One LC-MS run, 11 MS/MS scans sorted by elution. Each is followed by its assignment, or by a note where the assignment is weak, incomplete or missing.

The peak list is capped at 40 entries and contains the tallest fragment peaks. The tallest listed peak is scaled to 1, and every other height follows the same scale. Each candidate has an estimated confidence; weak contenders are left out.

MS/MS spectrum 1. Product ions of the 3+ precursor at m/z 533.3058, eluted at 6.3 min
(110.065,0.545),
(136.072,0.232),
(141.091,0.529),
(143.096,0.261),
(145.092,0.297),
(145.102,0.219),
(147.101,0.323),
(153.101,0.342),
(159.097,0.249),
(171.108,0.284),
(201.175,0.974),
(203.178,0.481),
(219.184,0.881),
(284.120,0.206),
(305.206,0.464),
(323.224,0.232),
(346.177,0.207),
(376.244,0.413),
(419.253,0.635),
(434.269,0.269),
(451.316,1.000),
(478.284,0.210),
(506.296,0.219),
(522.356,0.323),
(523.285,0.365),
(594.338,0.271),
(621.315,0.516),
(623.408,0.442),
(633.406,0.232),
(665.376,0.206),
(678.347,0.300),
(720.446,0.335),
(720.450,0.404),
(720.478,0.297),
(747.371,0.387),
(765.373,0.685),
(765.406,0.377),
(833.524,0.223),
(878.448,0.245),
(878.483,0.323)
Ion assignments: 451.32 [y1] | 765.37 [b5] | 419.25 [b1] | 621.32 [b3] | 623.41 [y3] | 720.45 [y4] | 747.37 [b5-H2O] | 522.36 [y2] | 678.35 [b4] | 878.45 [b6] | 833.52 [y5] | 506.30 [b2] | 478.28 [a2]
Candidate: (+304.21)-NSN(+0.98)GSLPTAK(+304.21), almost certain, 99%
Precursor mass error: +1.4 ppm; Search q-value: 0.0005

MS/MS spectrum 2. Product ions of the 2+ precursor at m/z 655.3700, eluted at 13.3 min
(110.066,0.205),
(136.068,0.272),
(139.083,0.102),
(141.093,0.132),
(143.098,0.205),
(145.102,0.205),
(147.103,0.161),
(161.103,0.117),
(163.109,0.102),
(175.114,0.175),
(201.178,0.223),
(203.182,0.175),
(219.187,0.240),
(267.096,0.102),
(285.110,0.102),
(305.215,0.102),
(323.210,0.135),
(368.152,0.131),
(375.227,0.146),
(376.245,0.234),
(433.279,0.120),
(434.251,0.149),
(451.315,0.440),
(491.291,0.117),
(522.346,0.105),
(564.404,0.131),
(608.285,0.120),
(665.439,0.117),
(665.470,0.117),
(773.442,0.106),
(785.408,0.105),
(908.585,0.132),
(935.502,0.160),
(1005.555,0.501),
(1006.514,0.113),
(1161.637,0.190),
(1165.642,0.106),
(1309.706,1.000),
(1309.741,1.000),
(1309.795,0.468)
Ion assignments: 376.25 [b1] | 935.50 [b6] | 305.22 [whole tag]
Candidate: (+304.21)-ATQ(+0.98)TIDLSR, less likely, 25%

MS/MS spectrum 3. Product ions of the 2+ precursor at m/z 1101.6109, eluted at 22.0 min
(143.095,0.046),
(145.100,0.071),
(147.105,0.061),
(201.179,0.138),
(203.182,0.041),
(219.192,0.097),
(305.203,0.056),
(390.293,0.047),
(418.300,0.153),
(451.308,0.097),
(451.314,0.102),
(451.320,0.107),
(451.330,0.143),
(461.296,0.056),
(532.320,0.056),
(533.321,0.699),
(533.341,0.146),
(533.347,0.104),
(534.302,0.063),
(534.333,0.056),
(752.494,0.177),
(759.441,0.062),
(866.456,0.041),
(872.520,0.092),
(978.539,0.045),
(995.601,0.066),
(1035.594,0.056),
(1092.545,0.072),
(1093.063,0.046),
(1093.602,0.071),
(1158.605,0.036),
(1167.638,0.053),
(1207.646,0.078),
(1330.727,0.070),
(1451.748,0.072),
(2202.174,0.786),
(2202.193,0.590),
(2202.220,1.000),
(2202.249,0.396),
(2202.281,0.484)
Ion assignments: 533.32 [b2] | 2202.19 [prec] | 752.49 [y4] | 418.30 [b1] | 451.32 [y1] | 872.52 [b5] | 1207.65 [b8] | 1093.60 [y7-NH3] | 759.44 [b4] | 1035.59 [b6] | 1167.64 [y8] | 1093.06 [prec-NH3²⁺] | 978.54 [y6-NH3]
Candidate: (+304.21)-LDPEIYGDQN(+0.98)STIK(+304.21), more likely than not, 80%

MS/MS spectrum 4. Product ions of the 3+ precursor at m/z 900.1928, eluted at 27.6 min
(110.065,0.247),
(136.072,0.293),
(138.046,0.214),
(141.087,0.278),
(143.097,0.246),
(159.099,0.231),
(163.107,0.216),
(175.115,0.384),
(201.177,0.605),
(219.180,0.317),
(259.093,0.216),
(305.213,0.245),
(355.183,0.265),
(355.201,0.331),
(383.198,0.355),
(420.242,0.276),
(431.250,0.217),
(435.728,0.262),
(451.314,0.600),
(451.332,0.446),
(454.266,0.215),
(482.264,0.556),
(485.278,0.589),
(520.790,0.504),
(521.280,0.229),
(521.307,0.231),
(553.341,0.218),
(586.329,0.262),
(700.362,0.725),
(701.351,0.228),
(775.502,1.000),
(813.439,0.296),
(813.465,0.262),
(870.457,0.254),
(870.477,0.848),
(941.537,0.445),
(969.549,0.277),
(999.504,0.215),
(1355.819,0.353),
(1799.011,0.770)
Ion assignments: 775.50 [y4] | 870.48 [b6] | 700.36 [b4] | 451.31 [y1] | 485.28 [b7²⁺] | 482.26 [internal-PN(+0.98)GLV] | 520.79 [b8²⁺] | 1355.82 [y10] | 813.44 [b5] | 969.55 [b7] | 586.33 [b3] | 305.21 [whole tag] | 431.25 [b2-H2O]
Candidate: (+304.21)-GSHNIGVAMATPN(+0.98)GLVVPNIK(+304.21), highly likely, 85%
Precursor mass error: +17.3 ppm

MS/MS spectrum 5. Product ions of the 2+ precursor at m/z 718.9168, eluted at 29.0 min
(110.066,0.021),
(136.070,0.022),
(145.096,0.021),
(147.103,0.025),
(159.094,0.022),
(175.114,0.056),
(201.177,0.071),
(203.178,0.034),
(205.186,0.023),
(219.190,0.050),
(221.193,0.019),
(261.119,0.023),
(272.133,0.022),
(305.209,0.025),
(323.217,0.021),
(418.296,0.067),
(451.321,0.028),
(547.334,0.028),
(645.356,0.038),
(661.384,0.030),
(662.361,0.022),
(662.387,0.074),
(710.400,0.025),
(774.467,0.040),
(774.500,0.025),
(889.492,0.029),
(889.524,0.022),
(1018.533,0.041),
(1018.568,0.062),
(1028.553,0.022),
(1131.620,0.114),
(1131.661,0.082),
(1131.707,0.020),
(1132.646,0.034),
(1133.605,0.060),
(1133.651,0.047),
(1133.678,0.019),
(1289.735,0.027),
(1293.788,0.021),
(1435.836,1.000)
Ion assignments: 662.39 [b3 M+1] | 418.30 [b1] | 1018.53 [y8] | 774.47 [b4] | 661.38 [b3] | 889.49 [y7] | 547.33 [b2] | 662.36 [y5] | 272.13 [y2-NH3]
Candidate: (+304.21)-LENLPYLNR with an M+1 precursor, more likely than not, 70%

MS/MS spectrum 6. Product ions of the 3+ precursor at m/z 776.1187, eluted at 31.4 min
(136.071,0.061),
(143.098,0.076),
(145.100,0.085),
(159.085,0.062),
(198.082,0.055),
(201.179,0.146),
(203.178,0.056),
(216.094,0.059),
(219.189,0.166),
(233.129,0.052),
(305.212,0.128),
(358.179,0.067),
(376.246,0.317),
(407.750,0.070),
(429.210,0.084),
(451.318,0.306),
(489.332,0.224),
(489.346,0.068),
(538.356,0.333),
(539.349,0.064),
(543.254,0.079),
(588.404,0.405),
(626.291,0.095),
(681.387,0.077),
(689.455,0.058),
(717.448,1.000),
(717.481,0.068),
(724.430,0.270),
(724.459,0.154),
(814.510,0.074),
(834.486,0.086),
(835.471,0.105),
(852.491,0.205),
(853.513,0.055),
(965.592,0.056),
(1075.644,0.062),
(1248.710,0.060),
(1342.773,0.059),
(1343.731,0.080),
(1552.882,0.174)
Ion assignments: 717.45 [b4] | 588.40 [b3] | 538.36 [y2] | 376.25 [b1] | 451.32 [y1] | 724.43 [y3] | 489.33 [b2] | 852.49 [y4] | 305.21 [whole tag] | 835.47 [y4-NH3] | 834.49 [y4-H2O] | 1343.73 [b10-NH3] | 543.25 [internal-PPYAN] | 814.51 [b5] | 358.18 [internal-PPY] | 689.46 [a4]
Candidate: (+304.21)-ALVEPPYANTIQWSK(+304.21) with an M+1 precursor, more likely than not, 75% or (+304.21)-ALVEPPYAN(+0.98)TIQWSK(+304.21), less likely, 20%
The extra dalton could be deamidation or an isotope peak.

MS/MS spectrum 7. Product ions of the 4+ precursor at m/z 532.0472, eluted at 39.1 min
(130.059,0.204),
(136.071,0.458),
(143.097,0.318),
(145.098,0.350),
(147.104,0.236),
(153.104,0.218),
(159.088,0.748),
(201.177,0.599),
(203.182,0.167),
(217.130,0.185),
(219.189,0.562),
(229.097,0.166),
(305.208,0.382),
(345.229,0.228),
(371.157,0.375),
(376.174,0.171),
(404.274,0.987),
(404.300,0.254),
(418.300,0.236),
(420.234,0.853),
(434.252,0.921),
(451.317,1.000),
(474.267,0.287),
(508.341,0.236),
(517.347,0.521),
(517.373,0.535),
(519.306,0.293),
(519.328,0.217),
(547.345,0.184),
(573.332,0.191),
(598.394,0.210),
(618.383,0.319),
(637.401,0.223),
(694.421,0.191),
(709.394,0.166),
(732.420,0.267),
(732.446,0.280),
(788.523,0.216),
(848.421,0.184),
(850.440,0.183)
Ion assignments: 420.23 [b1] | 618.38 [b3] | 519.31 [b2] | 474.27 [y4] | 732.42 [b4] | 345.23 [y3] | 573.33 [y5] | 850.44 [y7]
Candidate: (+304.21)-DVVNLAGGPFYNVELGR with an M+1 precursor, almost certain, 98%
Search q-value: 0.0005

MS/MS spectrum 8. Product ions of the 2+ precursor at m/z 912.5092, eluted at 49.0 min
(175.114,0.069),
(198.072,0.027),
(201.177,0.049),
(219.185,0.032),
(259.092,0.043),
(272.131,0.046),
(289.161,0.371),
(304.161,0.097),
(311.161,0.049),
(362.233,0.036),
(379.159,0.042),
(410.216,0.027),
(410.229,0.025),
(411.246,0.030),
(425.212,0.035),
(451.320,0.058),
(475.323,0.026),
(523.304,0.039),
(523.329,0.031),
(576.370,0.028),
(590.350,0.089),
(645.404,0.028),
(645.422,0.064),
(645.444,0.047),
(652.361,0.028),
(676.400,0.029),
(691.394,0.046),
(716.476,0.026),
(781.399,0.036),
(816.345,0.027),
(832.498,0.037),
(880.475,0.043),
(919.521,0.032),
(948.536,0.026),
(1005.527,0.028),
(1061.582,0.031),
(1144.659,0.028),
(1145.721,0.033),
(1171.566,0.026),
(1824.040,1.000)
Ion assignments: 289.16 [y2] | 590.35 [b3] | 272.13 [y2-NH3] | 362.23 [b1] | 919.52 [b6] | 475.32 [b2]
Candidate: (+304.21)-GLDLESLIQFN(+0.98)NR, less likely, 35%

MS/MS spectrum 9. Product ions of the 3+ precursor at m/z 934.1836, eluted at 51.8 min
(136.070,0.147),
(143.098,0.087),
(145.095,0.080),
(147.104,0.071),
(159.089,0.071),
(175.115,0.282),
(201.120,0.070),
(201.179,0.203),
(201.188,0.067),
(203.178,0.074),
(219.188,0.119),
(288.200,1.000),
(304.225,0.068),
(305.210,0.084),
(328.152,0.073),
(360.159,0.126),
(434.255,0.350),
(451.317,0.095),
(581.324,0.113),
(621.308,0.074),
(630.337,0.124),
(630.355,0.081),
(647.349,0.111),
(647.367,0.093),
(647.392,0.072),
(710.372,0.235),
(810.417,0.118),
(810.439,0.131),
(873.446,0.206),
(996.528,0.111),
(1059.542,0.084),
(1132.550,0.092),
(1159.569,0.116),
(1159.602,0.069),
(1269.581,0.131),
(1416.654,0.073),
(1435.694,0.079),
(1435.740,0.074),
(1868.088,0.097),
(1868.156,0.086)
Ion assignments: 1269.58 [b7] | 451.32 [y1] | 1416.65 [b8] | 159.09 [imm W]
Candidate: (+304.21)-WFDTN(+0.98)YHFIVPELGPEVK(+304.21), about even, 45%

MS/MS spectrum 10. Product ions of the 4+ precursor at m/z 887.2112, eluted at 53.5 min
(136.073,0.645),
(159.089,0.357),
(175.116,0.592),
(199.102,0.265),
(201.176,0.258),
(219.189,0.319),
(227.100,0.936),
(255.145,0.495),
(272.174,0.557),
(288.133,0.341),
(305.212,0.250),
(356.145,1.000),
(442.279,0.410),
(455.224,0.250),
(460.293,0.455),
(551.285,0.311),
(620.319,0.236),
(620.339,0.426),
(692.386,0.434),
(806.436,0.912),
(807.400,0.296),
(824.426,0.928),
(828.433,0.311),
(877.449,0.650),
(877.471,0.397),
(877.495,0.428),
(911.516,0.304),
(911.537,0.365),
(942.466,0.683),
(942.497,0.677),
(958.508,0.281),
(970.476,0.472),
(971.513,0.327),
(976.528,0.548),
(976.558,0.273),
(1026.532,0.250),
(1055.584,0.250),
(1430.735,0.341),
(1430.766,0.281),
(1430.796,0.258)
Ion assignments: 356.15 [internal-PEE] | 806.44 [y7] | 942.47 [b9] | 877.45 [y8] | 175.12 [y1] | 272.17 [y2] | 976.53 [y9] | 255.15 [y2-NH3] | 692.39 [y6] | 442.28 [y4] | 1430.74 [y13] | 828.43 [b8] | 958.51 [y9-H2O]
Candidate: TDSRPSIANLAGENSFIDNLPEEVVANSYGLPR, highly likely, 90%
Precursor mass error: +20.4 ppm; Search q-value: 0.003

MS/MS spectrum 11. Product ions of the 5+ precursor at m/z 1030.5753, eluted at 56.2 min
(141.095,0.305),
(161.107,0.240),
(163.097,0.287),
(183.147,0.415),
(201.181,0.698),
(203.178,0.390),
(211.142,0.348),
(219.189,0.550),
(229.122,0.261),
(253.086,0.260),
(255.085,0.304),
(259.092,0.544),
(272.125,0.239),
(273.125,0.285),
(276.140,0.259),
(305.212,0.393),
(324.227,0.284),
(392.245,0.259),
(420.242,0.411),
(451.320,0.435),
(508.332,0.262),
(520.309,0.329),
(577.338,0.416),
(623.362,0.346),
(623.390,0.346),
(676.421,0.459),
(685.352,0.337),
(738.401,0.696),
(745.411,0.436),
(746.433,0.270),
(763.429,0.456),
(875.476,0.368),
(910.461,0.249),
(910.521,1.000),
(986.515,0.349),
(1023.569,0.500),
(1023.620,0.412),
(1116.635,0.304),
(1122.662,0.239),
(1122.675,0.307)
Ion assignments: 738.40 [y4] | 1023.57 [b7] | 763.43 [b5] | 745.41 [b5-H2O] | 451.32 [y1] | 305.21 [whole tag] | 875.48 [y13-NH3²⁺] | 623.36 [y3] | 520.31 [b2] | 324.23 [internal-PLI] | 508.33 [y2] | 392.25 [b1] | 272.13 [internal-VGD] | 1122.66 [b8]
Candidate: (+304.21)-SQGVSFLVGDVEASQGAFQYFGLK(+304.21)EEDVPLIIIQHN(+0.98)DGK(+304.21), about even, 45% or (+304.21)-SQGVSFLVGDVEASQGAFQYFGLK(+304.21)EEDVPLIIIQHNDGK(+304.21) with an M+1 precursor, less likely, 10%
The extra dalton could be deamidation or an isotope peak.

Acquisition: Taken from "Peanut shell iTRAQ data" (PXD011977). Species of origin: Arachis hypogaea. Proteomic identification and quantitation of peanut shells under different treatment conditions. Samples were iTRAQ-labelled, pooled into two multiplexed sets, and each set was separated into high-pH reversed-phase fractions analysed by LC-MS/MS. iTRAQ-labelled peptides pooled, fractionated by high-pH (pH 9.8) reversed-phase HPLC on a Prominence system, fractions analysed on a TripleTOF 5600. Experimental condition: run type: fraction series; material: shell; extract: high-pH reversed-phase peptide fraction; itraq channels: mixed treatment conditions. The protease here was trypsin. Instrument | TripleTOF 5600.